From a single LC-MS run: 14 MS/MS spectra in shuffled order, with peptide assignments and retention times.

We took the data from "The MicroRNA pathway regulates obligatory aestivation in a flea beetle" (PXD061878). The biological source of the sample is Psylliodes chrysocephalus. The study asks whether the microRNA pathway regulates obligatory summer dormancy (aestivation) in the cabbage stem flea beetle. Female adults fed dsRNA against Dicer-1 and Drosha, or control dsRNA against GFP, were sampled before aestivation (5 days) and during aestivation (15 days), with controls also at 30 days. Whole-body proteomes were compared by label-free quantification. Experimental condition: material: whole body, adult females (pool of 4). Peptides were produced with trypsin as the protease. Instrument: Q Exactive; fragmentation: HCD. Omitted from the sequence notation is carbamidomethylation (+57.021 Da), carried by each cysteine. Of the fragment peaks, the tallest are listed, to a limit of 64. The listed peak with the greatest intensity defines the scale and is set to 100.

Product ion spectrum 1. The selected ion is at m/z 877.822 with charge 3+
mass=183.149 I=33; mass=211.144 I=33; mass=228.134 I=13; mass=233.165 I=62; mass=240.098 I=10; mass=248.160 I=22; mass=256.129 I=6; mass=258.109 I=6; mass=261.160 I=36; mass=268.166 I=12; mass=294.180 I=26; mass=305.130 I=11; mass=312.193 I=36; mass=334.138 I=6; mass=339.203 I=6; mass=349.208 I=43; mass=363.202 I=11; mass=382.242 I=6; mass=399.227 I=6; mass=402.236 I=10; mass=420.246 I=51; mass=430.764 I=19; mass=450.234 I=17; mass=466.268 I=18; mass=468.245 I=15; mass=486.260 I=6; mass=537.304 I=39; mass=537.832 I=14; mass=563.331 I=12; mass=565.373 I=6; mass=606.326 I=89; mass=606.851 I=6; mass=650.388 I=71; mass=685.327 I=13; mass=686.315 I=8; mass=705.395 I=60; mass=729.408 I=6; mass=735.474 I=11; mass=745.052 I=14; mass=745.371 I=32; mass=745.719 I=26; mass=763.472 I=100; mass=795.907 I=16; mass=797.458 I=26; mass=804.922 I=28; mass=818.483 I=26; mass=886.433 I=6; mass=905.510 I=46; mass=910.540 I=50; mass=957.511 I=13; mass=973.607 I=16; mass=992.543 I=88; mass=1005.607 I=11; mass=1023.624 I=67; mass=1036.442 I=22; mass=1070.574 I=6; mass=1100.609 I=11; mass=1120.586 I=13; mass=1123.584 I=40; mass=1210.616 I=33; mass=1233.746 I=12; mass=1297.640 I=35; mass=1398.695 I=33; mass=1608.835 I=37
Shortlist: {"FLPTGPLALLPLTSSMSSLVWATTK": "near certain"}
Ion assignments:
606.326  y5
992.543  y9
1023.624  b10
233.165  a2
705.395  y6
420.246  y4
910.540  b9
905.510  y8
349.208  y3
1123.584  y10
537.304  int. PTGPLA
1608.835  y15
312.193  int. LPT
261.160  b2
1297.640  y12
1210.616  y11
211.144  int. LP
1398.695  y13
183.149  int. LP-CO
804.922  y15++
818.483  y7
294.180  int. LPT-H2O
797.458  b8
248.160  y2
466.268  int. PTGPL
795.907  y15-H2O++
268.166  int. GPL
1005.607  b10-H2O
402.236  y4-H2O
486.260  int. PLTSS
399.227  int. PLTS
339.203  int. GPLA
256.129  int. PTG
RT (min): 94.0

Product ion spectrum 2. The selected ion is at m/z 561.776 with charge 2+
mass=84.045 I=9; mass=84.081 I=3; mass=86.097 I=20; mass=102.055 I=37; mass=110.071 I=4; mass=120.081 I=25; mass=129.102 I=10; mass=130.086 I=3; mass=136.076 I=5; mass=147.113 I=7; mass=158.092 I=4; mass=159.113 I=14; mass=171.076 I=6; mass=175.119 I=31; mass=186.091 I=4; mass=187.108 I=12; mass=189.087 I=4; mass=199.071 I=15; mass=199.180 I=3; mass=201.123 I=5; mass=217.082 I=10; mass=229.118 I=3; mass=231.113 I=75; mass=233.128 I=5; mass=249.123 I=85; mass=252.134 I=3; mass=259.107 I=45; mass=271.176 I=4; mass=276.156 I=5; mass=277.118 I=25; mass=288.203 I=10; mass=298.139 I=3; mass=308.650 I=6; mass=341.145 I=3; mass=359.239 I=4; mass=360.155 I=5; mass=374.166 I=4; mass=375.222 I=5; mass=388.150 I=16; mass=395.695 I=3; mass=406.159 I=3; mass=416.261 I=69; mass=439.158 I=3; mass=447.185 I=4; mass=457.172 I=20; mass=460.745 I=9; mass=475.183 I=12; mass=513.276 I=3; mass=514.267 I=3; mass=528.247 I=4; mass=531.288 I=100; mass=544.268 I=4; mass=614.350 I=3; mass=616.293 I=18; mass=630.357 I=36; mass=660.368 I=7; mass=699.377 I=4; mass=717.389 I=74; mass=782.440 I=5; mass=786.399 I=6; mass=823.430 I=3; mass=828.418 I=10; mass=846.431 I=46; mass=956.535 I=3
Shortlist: {"EFESVDGALR": "near certain"}
Ion assignments:
531.288  y5
249.123  a2
717.389  y7
416.261  y4
846.431  y8
259.107  b2-H2O
102.055  a1
630.357  y6
175.119  y1
120.081  immonium F
277.118  b2
86.097  immonium L/I
388.150  b3-H2O
199.071  int. ES-H2O
159.113  int. SV-CO
187.108  int. SV
475.183  b4-H2O
828.418  y8-H2O
217.082  int. ES
288.203  y2
84.045  immonium E-H2O
189.087  int. ES-CO
359.239  y3
271.176  y2-NH3
699.377  y7-H2O
158.092  y1-NH3
513.276  y5-H2O
406.159  b3
514.267  y5-NH3
RT (min): 32.2

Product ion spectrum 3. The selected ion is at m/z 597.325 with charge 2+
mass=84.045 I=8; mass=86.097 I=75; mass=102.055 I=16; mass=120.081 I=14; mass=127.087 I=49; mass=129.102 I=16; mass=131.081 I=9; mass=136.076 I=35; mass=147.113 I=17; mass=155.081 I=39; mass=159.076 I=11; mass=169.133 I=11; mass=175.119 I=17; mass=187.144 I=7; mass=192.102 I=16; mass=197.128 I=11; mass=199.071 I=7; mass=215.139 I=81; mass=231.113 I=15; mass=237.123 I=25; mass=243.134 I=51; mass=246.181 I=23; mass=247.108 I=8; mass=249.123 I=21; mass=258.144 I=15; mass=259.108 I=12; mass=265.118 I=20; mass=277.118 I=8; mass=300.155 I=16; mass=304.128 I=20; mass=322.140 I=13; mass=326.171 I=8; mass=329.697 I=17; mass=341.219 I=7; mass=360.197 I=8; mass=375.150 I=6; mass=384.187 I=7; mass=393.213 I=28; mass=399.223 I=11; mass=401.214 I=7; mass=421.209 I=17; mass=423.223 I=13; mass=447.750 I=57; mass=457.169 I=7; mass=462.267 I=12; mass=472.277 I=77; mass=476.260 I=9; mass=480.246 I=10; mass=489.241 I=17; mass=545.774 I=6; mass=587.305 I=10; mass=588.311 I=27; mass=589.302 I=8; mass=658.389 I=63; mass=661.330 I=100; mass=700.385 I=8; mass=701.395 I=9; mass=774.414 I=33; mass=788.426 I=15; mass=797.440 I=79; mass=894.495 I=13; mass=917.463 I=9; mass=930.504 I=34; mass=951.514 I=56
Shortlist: {"LEGPPLDPEVK": "near certain"}
Ion assignments:
215.139  a2
797.440  y7
472.277  y4
86.097  immonium L/I
447.750  y8++
951.514  y9
243.134  b2
127.087  int. GP-CO
155.081  int. GP
246.181  y2
147.113  y1
102.055  immonium E
129.102  y1-H2O
300.155  b3
423.223  int. PPLD
894.495  y8
399.223  y7++
587.305  y5
476.260  y9++
84.045  immonium E-H2O
700.385  y6
326.171  int. PLD
RT (min): 35.6

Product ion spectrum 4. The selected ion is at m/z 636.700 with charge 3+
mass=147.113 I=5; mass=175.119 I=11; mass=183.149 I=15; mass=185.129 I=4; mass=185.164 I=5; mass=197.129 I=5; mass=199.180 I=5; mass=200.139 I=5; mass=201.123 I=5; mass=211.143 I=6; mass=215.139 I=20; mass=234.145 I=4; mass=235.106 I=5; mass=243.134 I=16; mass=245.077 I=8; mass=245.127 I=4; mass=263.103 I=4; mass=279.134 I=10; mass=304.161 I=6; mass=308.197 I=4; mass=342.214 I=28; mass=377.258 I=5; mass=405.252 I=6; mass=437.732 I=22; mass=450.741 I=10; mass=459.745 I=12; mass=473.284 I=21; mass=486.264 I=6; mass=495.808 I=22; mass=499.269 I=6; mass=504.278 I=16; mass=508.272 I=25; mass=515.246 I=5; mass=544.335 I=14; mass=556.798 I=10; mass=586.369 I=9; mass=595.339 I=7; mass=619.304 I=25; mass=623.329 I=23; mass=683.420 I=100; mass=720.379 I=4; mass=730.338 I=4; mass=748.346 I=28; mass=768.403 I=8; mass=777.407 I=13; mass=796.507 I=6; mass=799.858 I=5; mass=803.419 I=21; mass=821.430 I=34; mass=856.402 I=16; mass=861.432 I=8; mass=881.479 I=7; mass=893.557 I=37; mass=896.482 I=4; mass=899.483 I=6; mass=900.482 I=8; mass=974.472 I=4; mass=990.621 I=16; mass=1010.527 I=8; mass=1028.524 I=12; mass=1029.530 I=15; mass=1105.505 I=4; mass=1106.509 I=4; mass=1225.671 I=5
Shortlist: {"AFGPHLPTPPPIPIGIQR": "near certain"}
Ion assignments:
683.420  y6
893.557  y8
821.430  b8
342.214  y6++
508.272  b10++
623.329  b6
495.808  y9++
473.284  y4
803.419  b8-H2O
183.149  int. LP-CO
544.335  y10++
459.745  b9++
175.119  y1
450.741  b9-H2O++
556.798  b11++
586.369  y5
595.339  a6
405.252  int. PPPI
499.269  b10-H2O++
211.143  int. LP
796.507  y7
1225.671  b12
308.197  int. PPI
720.379  b7
RT (min): 60.1

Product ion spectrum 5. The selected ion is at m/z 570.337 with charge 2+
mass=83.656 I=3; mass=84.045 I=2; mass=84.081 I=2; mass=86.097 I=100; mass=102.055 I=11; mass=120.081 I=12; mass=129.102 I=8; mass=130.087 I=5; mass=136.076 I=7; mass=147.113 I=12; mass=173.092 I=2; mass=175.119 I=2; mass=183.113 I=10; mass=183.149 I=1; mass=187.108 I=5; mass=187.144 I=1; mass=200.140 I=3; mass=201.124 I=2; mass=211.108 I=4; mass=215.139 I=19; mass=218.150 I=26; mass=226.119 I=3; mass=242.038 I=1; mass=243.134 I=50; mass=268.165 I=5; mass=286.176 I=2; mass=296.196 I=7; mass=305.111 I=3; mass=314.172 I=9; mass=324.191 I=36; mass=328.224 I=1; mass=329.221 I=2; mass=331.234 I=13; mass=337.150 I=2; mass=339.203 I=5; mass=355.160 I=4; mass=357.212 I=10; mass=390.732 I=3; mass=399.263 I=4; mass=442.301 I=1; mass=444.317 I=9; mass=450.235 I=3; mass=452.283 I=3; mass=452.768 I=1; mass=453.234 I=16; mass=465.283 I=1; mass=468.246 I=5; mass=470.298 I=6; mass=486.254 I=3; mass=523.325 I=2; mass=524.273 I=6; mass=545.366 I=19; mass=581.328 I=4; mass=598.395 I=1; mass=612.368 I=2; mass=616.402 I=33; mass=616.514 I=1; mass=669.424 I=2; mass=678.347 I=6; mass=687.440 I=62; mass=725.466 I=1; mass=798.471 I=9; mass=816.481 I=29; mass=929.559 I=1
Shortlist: {"[Gln->pyro-Glu]-QVLEAATLIAK": "near certain"}
Ion assignments:
86.097  immonium L/I
687.440  y7
243.134  int. LE
324.191  b3
616.402  y6
816.481  y8
218.150  y2
215.139  int. TL
545.366  y5
453.234  b4
331.234  y3
147.113  y1
102.055  immonium E
357.212  int. AATL
183.113  a2
444.317  y4
314.172  int. LEA
798.471  y8-H2O
129.102  y1-H2O
296.196  a3
524.273  b5
678.347  b7-H2O
268.165  int. ATL-H2O
130.087  y1-NH3
211.108  b2
200.140  y2-H2O
286.176  int. ATL
201.124  y2-NH3
669.424  y7-H2O
173.092  int. AT
84.081  immonium K-NH3
84.045  a1
465.283  y9++
328.224  int. TLI
929.559  y9
598.395  y6-H2O
187.144  int. TL-CO
RT (min): 75.0

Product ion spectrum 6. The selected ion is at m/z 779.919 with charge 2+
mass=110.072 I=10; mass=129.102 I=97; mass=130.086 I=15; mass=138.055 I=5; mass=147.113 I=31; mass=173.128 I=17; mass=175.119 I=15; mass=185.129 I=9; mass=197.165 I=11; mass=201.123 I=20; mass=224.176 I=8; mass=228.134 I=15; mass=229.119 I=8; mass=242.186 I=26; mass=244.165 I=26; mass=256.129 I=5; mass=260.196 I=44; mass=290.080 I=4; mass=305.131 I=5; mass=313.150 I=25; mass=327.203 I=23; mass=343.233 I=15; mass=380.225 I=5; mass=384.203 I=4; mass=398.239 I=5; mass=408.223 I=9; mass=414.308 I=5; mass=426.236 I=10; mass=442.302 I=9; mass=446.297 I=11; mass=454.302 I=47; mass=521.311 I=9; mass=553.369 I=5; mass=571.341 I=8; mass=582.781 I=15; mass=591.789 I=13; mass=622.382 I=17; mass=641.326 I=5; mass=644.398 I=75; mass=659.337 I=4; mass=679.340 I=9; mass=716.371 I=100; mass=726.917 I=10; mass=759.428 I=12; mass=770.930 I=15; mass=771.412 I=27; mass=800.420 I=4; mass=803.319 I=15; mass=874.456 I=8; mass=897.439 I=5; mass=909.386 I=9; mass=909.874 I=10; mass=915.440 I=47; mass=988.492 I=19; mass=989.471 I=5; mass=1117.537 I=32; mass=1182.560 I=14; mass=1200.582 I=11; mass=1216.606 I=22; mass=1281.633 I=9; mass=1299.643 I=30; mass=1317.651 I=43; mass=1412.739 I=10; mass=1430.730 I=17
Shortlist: {"KLTVENDDPTSVIK": "near certain"}
Ion assignments:
129.102  y1-H2O
644.398  y6
915.440  b8
260.196  y2
1317.651  y12
1117.537  y10
147.113  y1
1299.643  b12
771.412  p-NH3++
242.186  b2
1216.606  y11
201.123  int. TV
988.492  y9
173.128  int. TV-CO
1430.730  y13
130.086  y1-NH3
343.233  b3
1182.560  b11-H2O
591.789  b11-H2O++
759.428  y7
446.297  y4
1200.582  b11
442.302  b4
1281.633  b12-H2O
224.176  b2-H2O
229.119  int. VE
571.341  b5
874.456  y8
414.308  a4
641.326  b12-H2O++
897.439  b8-H2O
800.420  b7
659.337  y12++
RT (min): 29.0

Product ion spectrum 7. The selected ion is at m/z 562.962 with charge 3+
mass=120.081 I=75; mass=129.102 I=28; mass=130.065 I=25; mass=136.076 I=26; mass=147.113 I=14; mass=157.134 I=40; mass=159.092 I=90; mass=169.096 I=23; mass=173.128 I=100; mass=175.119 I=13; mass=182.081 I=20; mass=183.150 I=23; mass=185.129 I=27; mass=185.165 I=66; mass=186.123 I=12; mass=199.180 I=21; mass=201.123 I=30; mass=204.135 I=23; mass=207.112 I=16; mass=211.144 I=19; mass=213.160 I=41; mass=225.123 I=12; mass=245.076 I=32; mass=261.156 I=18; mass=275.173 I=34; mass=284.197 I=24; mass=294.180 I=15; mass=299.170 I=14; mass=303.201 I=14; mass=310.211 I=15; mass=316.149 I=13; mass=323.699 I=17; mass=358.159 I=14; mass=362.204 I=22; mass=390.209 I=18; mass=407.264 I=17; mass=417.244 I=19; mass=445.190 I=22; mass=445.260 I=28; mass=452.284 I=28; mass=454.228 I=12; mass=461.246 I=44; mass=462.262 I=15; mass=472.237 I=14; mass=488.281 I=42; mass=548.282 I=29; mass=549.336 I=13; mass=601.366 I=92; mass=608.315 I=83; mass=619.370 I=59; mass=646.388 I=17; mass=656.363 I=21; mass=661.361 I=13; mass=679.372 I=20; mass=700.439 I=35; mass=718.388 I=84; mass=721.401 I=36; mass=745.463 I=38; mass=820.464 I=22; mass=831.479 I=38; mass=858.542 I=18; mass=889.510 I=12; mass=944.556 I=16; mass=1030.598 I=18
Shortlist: {"SIDEIQDWVLANVGK": "near certain"}
Ion assignments:
173.128  a2
601.366  y6
159.092  immonium W
488.281  y5
700.439  y7
201.123  b2
129.102  y1-H2O
204.135  y2
445.190  b4
417.244  y4
147.113  y1
299.170  int. LAN
303.201  y3
358.159  int. IDE
316.149  b3
186.123  y2-H2O
Apparently also in the isolation window: IVAPAPPVILGIWTNK/3 at m/z 563.68, with b2 213.160, y2 261.156, b3 284.197, y3 362.204, b5 452.284, y4 548.282, b6 549.336, b7 646.388, y5 661.361, y6 718.388, b8 745.463, b9 858.542, y8 944.556
RT (min): 77.3

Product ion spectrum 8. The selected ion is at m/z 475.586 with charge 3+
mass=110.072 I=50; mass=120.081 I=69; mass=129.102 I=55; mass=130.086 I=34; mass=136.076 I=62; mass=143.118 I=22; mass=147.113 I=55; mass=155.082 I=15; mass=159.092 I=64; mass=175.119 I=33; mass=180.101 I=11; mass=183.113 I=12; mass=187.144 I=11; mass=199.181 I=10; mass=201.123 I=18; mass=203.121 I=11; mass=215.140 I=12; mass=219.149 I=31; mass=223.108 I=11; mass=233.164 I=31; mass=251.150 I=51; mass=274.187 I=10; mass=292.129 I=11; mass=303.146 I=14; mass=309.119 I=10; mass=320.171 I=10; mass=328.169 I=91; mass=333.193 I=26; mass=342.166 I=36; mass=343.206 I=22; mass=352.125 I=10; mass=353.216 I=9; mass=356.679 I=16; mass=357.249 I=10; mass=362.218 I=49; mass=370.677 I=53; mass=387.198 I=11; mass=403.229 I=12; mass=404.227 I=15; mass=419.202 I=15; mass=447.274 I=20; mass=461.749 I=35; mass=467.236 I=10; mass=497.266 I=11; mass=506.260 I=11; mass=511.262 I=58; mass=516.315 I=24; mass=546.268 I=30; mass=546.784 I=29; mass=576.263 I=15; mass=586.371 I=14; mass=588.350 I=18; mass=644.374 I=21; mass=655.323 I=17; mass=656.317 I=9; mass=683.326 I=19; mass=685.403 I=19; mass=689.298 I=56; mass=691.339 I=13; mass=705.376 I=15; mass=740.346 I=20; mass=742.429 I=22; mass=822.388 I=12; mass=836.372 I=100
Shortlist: {"YRPEHGPLAAWK": "near certain"}
Ion assignments:
159.092  immonium W
136.076  immonium Y
511.262  b9++
129.102  y1-H2O
147.113  y1
370.677  b6++
110.072  immonium H
342.166  b5++
130.086  y1-NH3
546.268  b4
546.784  b10++
333.193  y2
343.206  y6++
742.429  y7
740.346  b6
685.403  y6
683.326  b5
588.350  y5
419.202  b7++
155.082  int. GP
404.227  y3
303.146  b2-NH3
387.198  y3-NH3
467.236  b8-NH3++
320.171  b2
353.216  int. PLAA
RT (min): 22.4

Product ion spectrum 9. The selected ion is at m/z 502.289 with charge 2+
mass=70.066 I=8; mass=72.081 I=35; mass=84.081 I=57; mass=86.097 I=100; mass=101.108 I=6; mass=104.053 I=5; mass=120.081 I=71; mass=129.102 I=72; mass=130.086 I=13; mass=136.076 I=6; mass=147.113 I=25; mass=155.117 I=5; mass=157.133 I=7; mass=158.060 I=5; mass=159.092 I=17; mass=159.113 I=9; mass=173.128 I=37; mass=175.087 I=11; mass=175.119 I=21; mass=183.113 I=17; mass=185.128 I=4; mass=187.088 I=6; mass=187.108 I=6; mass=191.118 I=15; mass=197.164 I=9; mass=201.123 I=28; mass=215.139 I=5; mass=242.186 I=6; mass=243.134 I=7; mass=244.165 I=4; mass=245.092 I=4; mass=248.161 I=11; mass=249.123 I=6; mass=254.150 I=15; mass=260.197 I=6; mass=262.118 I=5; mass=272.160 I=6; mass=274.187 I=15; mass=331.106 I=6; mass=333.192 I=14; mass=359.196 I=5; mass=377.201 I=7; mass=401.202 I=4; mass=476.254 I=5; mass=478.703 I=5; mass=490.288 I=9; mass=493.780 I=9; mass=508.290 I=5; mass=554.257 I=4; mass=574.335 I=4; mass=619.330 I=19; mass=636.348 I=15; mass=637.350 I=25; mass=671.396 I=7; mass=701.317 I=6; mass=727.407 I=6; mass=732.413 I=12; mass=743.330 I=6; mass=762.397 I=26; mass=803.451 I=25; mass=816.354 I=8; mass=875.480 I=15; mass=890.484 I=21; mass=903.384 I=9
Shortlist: {"LSALEIETK": "near certain"}
Ion assignments:
86.097  immonium L/I
129.102  y1-H2O
84.081  immonium K-NH3
173.128  a2
201.123  b2
147.113  y1
803.451  y7
890.484  y8
619.330  y5
183.113  b2-H2O
254.150  b3-H2O
130.086  y1-NH3
732.413  y6
248.161  y2
490.288  y4
377.201  y3
272.160  b3
101.108  immonium K
359.196  y3-H2O
244.165  a3
401.202  int. SALE
RT (min): 30.8

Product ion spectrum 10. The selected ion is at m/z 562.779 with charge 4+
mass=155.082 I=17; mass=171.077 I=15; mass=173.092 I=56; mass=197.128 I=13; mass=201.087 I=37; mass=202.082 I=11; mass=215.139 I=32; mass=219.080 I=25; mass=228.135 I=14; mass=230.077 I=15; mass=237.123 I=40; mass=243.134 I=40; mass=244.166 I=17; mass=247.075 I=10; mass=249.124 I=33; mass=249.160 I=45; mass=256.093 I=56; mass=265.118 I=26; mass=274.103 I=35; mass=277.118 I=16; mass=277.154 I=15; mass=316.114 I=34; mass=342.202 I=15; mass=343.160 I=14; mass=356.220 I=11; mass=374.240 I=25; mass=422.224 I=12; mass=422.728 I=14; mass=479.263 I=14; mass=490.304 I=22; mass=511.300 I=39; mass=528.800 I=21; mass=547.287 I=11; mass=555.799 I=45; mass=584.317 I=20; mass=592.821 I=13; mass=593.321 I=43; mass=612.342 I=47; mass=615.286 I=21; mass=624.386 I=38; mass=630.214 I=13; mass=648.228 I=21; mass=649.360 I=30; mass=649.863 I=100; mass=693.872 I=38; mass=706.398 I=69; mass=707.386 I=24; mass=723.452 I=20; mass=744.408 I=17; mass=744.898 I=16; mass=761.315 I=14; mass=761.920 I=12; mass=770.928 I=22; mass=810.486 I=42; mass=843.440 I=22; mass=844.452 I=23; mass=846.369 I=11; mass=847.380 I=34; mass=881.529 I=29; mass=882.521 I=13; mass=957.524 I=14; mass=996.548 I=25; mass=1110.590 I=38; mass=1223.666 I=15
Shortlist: {"AEDMSNLTYLNDASVLHNLK": "near certain"}
Ion assignments:
256.093  int. DAS-H2O
173.092  a2
612.342  y11++
555.799  y10++
810.486  y7
511.300  y4
1110.590  y10
693.872  y12++
624.386  y5
201.087  b2
274.103  int. DAS
316.114  b3
881.529  y8
996.548  y9
374.240  y3
648.228  b6
723.452  y6
1223.666  y11
761.315  b7
343.160  int. LND
630.214  b6-H2O
547.287  y10-NH3++
RT (min): 57.1

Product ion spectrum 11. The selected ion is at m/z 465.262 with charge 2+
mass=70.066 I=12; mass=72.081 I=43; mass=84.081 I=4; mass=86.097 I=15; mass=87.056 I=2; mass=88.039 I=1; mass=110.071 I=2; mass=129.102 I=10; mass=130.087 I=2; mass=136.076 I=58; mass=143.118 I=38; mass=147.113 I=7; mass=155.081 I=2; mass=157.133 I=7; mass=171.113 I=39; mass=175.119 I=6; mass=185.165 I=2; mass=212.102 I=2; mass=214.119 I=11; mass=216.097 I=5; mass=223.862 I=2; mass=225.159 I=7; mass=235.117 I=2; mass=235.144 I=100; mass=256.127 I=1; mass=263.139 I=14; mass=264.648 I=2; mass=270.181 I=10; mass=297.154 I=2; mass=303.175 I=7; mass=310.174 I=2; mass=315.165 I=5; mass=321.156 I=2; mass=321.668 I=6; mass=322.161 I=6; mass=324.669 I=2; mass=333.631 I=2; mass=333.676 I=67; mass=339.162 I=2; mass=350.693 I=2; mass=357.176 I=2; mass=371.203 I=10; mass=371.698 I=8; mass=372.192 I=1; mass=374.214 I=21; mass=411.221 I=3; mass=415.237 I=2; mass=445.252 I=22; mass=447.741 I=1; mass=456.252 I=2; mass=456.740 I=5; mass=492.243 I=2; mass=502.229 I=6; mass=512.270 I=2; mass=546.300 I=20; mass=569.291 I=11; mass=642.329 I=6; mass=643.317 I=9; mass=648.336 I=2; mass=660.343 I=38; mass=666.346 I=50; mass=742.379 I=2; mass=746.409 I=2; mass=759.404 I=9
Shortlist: {"GLVNTAAGAR": "near certain"}
Ion assignments:
72.081  immonium V
171.113  b2
143.118  a2
660.343  y7
445.252  y5
374.214  y4
546.300  y6
86.097  immonium L/I
214.119  int. VN
371.203  y8-H2O++
270.181  b3
643.317  y7-NH3
759.404  y8
371.698  y8-NH3++
303.175  y3
642.329  y7-H2O
322.161  y7-NH3++
175.119  y1
321.668  y7-H2O++
315.165  int. VNT
216.097  int. NT
297.154  int. VNT-H2O
456.252  p-H2O++
742.379  y8-NH3
264.648  y6-H2O++
87.056  immonium N
Apparently also in the isolation window: YVPGTTYK/2 at m/z 464.74, with y1 147.113, b2 263.139, y2 310.174, y3 411.221, y4 512.270, y5 569.291, y6 666.346
RT (min): 18.2

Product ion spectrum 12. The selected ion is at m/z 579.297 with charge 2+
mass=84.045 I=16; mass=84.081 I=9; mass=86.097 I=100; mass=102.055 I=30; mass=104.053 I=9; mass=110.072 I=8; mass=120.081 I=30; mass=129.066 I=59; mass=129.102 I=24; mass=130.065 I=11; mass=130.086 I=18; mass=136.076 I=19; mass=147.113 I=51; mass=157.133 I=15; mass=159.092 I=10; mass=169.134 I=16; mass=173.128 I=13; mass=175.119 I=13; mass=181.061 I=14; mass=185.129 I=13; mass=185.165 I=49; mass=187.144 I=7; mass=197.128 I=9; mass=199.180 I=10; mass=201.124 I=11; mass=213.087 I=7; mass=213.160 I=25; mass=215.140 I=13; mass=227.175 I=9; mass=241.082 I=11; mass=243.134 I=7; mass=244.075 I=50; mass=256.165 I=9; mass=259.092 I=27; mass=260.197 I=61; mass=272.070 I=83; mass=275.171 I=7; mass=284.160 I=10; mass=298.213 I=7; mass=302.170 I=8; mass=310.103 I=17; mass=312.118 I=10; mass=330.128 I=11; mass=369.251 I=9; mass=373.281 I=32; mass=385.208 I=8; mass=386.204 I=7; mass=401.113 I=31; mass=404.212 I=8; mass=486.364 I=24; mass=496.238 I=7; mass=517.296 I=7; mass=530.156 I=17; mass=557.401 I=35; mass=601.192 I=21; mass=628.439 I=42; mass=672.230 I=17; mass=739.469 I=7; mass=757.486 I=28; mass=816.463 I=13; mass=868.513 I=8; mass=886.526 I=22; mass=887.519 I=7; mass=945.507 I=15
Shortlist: {"[Gln->pyro-Glu]-QCEEAALILK": "near certain"}
Ion assignments:
86.097  immonium L/I
272.070  b2
260.197  y2
147.113  y1
244.075  a2
628.439  y6
557.401  y5
373.281  y3
401.113  b3
102.055  immonium E
757.486  y7
259.092  int. EE
129.102  y1-H2O
486.364  y4
886.526  y8
601.192  b5
130.086  y1-NH3
530.156  b4
672.230  b6
84.045  a1
157.133  int. AL-CO
185.129  int. AL
330.128  int. EEA
241.082  int. EE-H2O
312.118  int. EEA-H2O
199.180  int. LI-CO
84.081  immonium K-NH3
369.251  int. AALI
227.175  int. LI
256.165  int. AAL
385.208  int. EAAL
868.513  y8-H2O
298.213  int. ALI
739.469  y7-H2O
RT (min): 59.1

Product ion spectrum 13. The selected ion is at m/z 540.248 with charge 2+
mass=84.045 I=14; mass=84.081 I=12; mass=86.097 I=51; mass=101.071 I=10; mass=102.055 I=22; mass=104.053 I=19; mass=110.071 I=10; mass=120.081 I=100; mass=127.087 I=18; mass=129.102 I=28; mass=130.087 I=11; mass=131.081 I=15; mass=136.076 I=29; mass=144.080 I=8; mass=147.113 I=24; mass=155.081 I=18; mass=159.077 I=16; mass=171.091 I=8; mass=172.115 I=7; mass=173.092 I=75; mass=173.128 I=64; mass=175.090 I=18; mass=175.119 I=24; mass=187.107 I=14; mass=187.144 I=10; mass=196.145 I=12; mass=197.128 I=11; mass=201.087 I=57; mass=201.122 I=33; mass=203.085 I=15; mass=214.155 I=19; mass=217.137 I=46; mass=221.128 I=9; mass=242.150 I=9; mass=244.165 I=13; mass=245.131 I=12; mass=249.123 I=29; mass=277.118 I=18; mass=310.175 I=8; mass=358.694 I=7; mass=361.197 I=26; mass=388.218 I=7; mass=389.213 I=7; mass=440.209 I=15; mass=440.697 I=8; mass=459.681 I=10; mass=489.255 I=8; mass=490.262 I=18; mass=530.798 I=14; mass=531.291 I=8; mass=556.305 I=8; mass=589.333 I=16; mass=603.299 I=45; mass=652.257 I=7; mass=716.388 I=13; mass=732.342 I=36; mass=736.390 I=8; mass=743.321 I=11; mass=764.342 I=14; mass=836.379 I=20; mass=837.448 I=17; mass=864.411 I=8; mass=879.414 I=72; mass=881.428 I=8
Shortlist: {"AEFENQWR": "near certain"}
Ion assignments:
120.081  immonium F
173.092  a2
879.414  y6
201.087  b2
603.299  y4
732.342  y5
361.197  y2
175.119  y1
102.055  immonium E
440.209  y6++
84.045  immonium E-H2O
101.071  immonium Q
489.255  y3
RT (min): 25.9

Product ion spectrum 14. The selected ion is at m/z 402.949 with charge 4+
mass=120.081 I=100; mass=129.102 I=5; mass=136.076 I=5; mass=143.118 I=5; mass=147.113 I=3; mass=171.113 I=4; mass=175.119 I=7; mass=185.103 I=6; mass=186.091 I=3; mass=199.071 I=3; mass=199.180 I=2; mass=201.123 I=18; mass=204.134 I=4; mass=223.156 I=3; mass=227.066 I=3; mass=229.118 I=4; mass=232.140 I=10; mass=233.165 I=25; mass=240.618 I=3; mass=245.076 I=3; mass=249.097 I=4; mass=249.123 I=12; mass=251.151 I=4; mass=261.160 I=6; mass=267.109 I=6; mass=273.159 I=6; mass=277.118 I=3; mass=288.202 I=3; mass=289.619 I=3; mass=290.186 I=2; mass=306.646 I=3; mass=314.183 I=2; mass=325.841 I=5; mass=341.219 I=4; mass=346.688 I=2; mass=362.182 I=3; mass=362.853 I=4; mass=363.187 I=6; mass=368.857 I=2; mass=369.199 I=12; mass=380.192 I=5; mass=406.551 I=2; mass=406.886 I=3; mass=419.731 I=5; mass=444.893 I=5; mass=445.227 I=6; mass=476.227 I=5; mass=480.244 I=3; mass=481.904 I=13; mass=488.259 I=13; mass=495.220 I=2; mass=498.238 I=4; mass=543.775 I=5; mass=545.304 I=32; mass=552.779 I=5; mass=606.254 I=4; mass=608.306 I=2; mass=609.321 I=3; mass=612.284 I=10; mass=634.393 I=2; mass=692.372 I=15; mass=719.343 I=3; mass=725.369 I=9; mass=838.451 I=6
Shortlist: {"FEDIEHLLNEHGR": "near certain"}
Ion assignments:
120.081  immonium F
201.123  int. DI-CO
488.259  y8++
249.123  a2
369.199  y3
232.140  y2
612.284  y5
725.369  y6
175.119  y1
445.227  y11+++ M+1
363.187  y6++
267.109  int. EH
185.103  y3++
838.451  y7
419.731  y7++
444.893  y11+++
325.841  y8+++
552.779  y9++
380.192  int. IEH
543.775  y9-H2O++
341.219  int. LLN
249.097  int. EH-H2O
498.238  y4
229.118  int. DI
251.151  int. HL
277.118  b2
223.156  int. HL-CO
245.076  int. ED
306.646  y5++
240.618  y4-H2O++
227.066  int. ED-H2O
406.886  y10+++ M+1
609.321  y10++
362.182  int. IEH-H2O
495.220  int. DIEH
406.551  y10+++
368.857  y9+++
RT (min): 38.7